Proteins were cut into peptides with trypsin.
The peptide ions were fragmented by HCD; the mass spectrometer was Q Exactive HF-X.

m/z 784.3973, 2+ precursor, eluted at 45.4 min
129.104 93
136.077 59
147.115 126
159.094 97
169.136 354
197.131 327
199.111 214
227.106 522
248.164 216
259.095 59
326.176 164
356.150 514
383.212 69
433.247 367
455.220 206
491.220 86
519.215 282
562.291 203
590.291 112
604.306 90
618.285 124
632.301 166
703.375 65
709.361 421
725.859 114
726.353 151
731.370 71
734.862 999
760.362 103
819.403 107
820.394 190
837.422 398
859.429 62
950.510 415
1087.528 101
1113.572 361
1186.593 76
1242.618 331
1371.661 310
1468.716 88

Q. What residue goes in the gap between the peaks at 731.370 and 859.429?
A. The distance between the peaks is 128.059, which fits the residue mass of glutamine (Q), 128.059.

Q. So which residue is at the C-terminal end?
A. Lysine (K)

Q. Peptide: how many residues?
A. Residue count: 13.

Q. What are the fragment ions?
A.
mz,ion
147.115,y(1) +K
248.164,y(2) +T
433.247,y(4) +GQ
562.291,y(5) +E
709.361,y(6) +F
837.422,y(7) +Q
950.510,y(8) +L
1113.572,y(9) +Y
1242.618,y(10) +E
1371.661,y(11) +E
1468.716,y(12) +P
734.862,y(12)^2
197.131,b(2) +VP
326.176,b(3) +E
455.220,b(4) +E
618.285,b(5) +Y
731.370,b(6) +L
859.429,b(7) +Q
129.104,y(1)-H2O
819.403,y(7)-H2O
820.394,y(7)-NH3
725.859,y(12)-H2O^2
726.353,y(12)-NH3^2
169.136,a(2)
590.291,a(5)
703.375,a(6)
199.111,internal-PE-CO
227.106,internal-PE
259.095,internal-EE
356.150,internal-PEE
519.215,internal-PEEY
632.301,internal-PEEYL
760.362,internal-PEEYLQ
136.077,immonium Y

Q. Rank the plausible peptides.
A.
1. VPEEYLQFEGQTK [99%]

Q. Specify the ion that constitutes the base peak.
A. mz=734.862; ion=y(12)^2; description=the last 12 residues (PEEYLQFEGQTK), charge 2+